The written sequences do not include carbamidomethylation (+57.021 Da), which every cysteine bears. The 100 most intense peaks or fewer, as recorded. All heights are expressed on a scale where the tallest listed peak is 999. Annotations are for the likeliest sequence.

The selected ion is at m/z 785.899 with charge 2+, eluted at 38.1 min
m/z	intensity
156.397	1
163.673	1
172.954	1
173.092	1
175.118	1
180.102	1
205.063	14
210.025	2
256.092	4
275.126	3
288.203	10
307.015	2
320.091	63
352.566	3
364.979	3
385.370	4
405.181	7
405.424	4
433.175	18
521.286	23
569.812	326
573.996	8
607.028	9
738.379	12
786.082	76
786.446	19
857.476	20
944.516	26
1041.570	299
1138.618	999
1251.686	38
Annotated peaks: 175.118 = y1 | 205.063 = b2 | 256.092 = b3-CH4SO | 288.203 = y2 | 320.091 = b3 | 405.181 = a4 | 433.175 = b4 | 521.286 = y10 2+ | 569.812 = y11 2+ | 857.476 = y8 | 944.516 = y9 | 1041.570 = y10 | 1138.618 = y11 | 1251.686 = y12
First choice: M(+15.99)GDLPPSAGAQLEIR (strong, 90%)
PTMs: oxidation on M1 | Molecular formula: C66H111N19O23S | Calculated monoisotopic mass: 1569.7821 Da | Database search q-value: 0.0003 | Measured neutral mass: 1569.783 Da | Residues whose order the peaks leave open: M1-G2, A8-E13

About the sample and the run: Protein cleavage by trypsin. The mass spectrometer was Q Exactive.